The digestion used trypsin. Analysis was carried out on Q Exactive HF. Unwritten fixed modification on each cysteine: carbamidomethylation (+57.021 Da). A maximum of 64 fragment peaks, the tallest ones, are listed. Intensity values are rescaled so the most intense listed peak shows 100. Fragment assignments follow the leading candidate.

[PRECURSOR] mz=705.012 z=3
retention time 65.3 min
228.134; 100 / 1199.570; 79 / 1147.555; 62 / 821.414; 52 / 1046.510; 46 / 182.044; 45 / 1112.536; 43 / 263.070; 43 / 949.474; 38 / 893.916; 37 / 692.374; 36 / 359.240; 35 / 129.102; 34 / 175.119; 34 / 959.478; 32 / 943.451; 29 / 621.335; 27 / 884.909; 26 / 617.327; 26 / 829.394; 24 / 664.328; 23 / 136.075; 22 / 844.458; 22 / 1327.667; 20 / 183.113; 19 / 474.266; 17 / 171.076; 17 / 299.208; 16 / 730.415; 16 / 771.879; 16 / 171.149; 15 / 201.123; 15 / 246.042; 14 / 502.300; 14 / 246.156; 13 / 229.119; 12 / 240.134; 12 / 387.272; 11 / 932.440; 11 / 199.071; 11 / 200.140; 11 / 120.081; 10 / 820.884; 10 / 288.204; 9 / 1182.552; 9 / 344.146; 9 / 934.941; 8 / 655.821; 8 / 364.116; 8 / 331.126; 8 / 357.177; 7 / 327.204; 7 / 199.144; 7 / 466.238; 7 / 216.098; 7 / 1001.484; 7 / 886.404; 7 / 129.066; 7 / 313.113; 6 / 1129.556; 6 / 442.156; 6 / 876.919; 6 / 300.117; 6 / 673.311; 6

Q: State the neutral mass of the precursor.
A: That works out to 2112.014 Da: (m/z − 1.00728) × 3.

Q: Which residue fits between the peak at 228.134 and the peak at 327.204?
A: The difference is 99.070, which corresponds to valine (V), residue mass 99.068.

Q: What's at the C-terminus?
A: That is arginine (R).

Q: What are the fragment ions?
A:
228.13 b3+
1199.57 y10+
821.41 y7+
1112.54 y9+
949.47 y8+
893.92 y15++
692.37 y6+
359.24 y3+
175.12 y1+
943.45 y16++
621.34 y5+
884.91 y15-H2O++
829.39 y14++
136.08 Imm-Y
1327.67 y11+
474.27 y4+
299.21 a4+
771.88 y13++
171.15 int. VV-CO
201.12 int. VE-CO
246.16 y2+
229.12 int. VE
932.44 y8-NH3+
200.14 a3+
120.08 Imm-F
820.88 y14-NH3++
1182.55 y10-NH3+
344.15 int. VED
934.94 y16-NH3++
655.82 y11-NH3++
331.13 int. DSQ
327.20 b4+
199.14 int. VV
466.24 y8-H2O++
216.10 int. SQ
1001.48 b10+
129.07 b2+
313.11 int. DSQ-H2O

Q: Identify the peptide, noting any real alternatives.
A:
1. AGVVEDSQKSYQEAFDIAR [0.99]

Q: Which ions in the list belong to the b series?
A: b2, b3, b4 and b10.

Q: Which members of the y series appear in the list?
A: y1, y2, y3, y4, y5, y6, y7, y8, y9, y10, y11, y13, y14, y15 and y16.

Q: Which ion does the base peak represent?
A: The ion observed at m/z 228.134 is b3+. It represents the first 3 residues (AGV), charge 1+.

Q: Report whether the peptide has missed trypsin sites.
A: The peptide has 1, after K9.